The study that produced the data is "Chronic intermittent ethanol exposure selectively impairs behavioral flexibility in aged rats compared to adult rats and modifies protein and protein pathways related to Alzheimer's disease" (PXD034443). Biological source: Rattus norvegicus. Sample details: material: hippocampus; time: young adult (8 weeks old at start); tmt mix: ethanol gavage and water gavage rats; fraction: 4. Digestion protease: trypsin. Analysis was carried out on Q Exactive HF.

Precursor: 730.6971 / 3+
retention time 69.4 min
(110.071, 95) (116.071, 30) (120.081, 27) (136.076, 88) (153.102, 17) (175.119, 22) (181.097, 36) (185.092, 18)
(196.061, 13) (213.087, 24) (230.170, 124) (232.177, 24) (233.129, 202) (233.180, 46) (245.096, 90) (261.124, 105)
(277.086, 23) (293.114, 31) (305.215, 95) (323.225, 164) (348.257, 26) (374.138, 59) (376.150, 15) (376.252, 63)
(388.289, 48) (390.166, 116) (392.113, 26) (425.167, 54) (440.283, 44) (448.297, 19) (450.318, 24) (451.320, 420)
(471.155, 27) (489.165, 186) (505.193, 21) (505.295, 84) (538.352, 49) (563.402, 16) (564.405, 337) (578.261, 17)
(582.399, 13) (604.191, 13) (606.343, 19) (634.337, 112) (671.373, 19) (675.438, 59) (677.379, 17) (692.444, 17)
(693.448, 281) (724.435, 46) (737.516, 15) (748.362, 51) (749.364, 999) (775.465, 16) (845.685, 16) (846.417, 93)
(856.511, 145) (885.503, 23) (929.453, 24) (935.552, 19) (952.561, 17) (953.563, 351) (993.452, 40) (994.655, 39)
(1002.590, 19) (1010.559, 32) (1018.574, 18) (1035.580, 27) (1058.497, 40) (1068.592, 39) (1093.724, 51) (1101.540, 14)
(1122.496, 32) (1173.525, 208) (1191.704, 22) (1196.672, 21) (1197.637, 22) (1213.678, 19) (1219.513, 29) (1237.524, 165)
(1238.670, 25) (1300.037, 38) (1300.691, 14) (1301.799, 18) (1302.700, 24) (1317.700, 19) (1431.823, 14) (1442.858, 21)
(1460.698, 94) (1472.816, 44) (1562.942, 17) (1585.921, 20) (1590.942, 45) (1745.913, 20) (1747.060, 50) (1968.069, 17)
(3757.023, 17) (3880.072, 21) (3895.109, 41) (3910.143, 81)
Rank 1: (tmtpro)-AEEDPM(ox)EDPYELK(tmtpro) - confident
Modified residues: a TMTpro tag on the N-terminus, oxidation on M6 and a TMTpro tag on K13; Share of listed intensity explained: 70%; Backbone bonds with an ion: 12 of 12; Order taken from the database: none
Ions assigned: b4 (749.364); y1 (451.320); y5 (953.563); y2 (564.405); y3 (693.448); b8-CH4SO (1173.525); int. PY-CO (233.129); int. EDPM(ox) (489.165); b8 (1237.524); y4 (856.511); int. PYE (390.166); b3 (634.337); int. PY (261.124); cleaved tag (305.215); b5 (846.417); int. PM(ox) (245.096); Imm-Y (136.076); b2 (505.295); b1 (376.252); y3-H2O (675.438); int. PM(ox)E (374.138); b7-CH4SO (1058.497); b6 (993.452); y6 (1068.592); b7 (1122.496); int. YE (293.114); b8-H2O (1219.513); int. M(ox)ED (392.113); a1 (348.257); b6-CH4SO (929.453); int. DP (213.087); int. M(ox)E (277.086); y7 (1197.637); int. EDPY (505.193); a3 (606.343); y5-H2O (935.552); int. DP-CO (185.092); int. DPY (376.150)